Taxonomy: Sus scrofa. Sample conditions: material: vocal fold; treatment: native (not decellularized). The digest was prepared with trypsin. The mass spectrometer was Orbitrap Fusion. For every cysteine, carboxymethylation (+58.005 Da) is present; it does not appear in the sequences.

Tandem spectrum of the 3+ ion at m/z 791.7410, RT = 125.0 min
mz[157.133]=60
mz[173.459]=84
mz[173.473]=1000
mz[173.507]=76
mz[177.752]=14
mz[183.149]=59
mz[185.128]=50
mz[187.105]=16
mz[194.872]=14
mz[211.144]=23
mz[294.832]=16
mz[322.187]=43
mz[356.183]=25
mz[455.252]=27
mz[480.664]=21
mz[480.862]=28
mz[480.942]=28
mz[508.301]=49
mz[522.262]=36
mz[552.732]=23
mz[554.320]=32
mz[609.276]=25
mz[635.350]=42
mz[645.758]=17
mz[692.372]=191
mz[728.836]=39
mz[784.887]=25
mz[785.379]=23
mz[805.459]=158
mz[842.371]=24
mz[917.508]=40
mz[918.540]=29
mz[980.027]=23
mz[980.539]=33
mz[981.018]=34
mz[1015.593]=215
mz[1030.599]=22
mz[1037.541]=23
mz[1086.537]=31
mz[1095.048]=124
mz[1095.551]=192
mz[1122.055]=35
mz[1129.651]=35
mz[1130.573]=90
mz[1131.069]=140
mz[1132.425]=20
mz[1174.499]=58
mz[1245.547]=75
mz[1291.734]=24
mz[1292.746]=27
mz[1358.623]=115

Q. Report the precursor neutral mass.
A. Subtract 1.00728 from the m/z and multiply the result by 3: 2372.201 Da.

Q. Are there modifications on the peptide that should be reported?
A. Yes, it has deamidation on N3.

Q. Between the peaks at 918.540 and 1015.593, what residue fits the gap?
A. Here the gap is 97.053, a match for proline (P) with its residue mass of 97.053.

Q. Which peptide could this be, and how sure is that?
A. IAN[Deamidated]DSSLNHEYLPILGLAEFR
Confidence: 95%

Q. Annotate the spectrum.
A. [(322.187, "y2 +FR"), (522.262, "y4 +AE"), (635.350, "y5 +L"), (692.372, "y6 +G"), (805.459, "y7 +L"), (918.540, "y8 +I"), (1015.593, "y9 +P"), (508.301, "y9^2+"), (1291.734, "y11 +YL"), (980.027, "y17^2+"), (1037.541, "y18^2+ +D"), (1095.048, "y19^2+ +N[Deamidated]"), (1130.573, "y20^2+ +A"), (185.128, "b2 +IA"), (1245.547, "b11"), (1358.623, "b12 +L"), (784.887, "b14^2+ +PI"), (1086.537, "y19-17^2+"), (1122.055, "y20-17^2+"), (157.133, "a2"), (1095.551, "y19^2+ iso1"), (1131.069, "y20^2+ iso1"), (1292.746, "y11 iso1")]